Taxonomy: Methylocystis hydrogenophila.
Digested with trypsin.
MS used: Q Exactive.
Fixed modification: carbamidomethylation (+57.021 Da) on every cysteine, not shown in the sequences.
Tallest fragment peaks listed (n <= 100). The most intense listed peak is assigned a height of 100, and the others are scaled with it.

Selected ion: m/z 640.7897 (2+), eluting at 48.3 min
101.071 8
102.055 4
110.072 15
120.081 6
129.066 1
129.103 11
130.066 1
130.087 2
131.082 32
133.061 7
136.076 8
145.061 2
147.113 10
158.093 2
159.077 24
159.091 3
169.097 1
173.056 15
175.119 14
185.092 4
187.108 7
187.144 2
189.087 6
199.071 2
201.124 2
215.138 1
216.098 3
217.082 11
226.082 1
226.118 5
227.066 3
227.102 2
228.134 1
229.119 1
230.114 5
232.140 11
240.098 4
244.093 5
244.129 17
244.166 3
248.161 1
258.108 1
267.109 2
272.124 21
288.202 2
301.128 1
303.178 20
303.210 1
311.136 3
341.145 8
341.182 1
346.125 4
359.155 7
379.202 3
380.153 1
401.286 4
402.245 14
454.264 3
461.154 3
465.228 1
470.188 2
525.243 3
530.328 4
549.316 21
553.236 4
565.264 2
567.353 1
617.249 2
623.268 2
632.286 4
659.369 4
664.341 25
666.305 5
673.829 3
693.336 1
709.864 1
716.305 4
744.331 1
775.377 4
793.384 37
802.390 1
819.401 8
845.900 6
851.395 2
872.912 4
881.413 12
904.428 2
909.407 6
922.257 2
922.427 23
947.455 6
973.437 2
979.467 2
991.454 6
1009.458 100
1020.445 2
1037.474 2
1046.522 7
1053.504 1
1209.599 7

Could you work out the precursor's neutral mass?
1279.565 Da, the result of (m/z minus 1.00728) times 2.

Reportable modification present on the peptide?
No.

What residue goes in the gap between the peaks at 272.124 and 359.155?
The difference is 87.031, which corresponds to serine (S), residue mass 87.032.

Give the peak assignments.
1009.458 -> y9, 793.384 -> y7, 664.341 -> y6, 922.427 -> y8, 549.316 -> y5, 272.124 -> b3, 303.178 -> y3, 244.129 -> a3, 173.056 -> b2, 175.119 -> y1, 402.245 -> y4, 217.082 -> internal SE, 232.140 -> y2, 341.145 -> b4-H2O, 101.071 -> internal AG-CO, 359.155 -> b4, 187.108 -> internal VS, 120.081 -> imm(F), 991.454 -> y9-H2O, 189.087 -> internal SE-CO, 346.125 -> internal SEE, 102.055 -> imm(E), 775.377 -> y7-H2O, 461.154 -> internal SEED, 158.093 -> y1-NH3, 145.061 -> a2, 470.188 -> b5-H2O, 199.071 -> internal SE-H2O, 169.097 -> internal VS-H2O, 228.134 -> internal VAG, 129.066 -> internal AG

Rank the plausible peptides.
DGVSEEDFVAGR (secure, 99%)

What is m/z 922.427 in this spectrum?
The signal at m/z 922.427 corresponds to y8, namely the last 8 residues (EEDFVAGR), charge 1+.

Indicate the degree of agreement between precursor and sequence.
The m/z calculates to 640.7913, so the error is -2.5 ppm.

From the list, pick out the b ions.
b2, b3 and b4.

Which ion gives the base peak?
Peak at m/z 1009.458, assigned y9: the last 9 residues (SEEDFVAGR), charge 1+.